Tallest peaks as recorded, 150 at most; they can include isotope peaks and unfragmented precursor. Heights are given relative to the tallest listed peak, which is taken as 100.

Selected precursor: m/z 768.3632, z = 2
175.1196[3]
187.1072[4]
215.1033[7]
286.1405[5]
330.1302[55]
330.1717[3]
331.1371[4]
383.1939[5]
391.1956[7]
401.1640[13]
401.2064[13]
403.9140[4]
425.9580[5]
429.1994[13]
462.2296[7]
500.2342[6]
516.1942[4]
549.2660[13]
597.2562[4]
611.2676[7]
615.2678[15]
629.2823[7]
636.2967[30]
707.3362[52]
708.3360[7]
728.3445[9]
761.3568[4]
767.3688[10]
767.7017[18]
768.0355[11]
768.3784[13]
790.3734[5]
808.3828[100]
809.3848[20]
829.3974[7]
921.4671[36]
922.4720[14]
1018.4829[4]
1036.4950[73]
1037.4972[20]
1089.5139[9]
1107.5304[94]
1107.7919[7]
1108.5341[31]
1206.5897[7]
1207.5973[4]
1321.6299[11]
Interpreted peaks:
808.3828	y8
1107.5304	y11
1036.4950	y10
330.1302	b3
707.3362	y7
921.4671	y9
1108.5341	y11+i
636.2967	y6
1037.4972	y10+i
809.3848	y8+i
615.2678	b6
922.4720	y9+i
549.2660	y5
429.1994	b4
401.2064	a4
1321.6299	y13
1089.5139	y11-H2O
728.3445	b7
829.3974	b8
215.1033	b2
1206.5897	y12
391.1956	y3
462.2296	y4
708.3360	y7+i
500.2342	b5
790.3734	y8-H2O
286.1405	internal DVA
597.2562	b6-H2O
1207.5973	y12+i
1018.4829	y10-H2O
331.1371	b3+i
187.1072	a2
175.1196	y1
Match: VDDVAN(+0.98)LTASSASQ(+0.98)R
Posterior probability: 99%
Could also be: -
Monoisotopic mass: 1534.7111 Da
Precursor mass error: +0.5 ppm
Bond coverage: 12 of 14
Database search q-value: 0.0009
Neutral mass: 1534.712 Da

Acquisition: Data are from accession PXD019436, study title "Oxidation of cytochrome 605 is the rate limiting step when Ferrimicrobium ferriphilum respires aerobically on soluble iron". Biological source: Ferrimicrobium acidiphilum DSM 19497. Proteolysis was carried out with trypsin. Acquisition details: instrument Orbitrap Fusion, fragmentation HCD.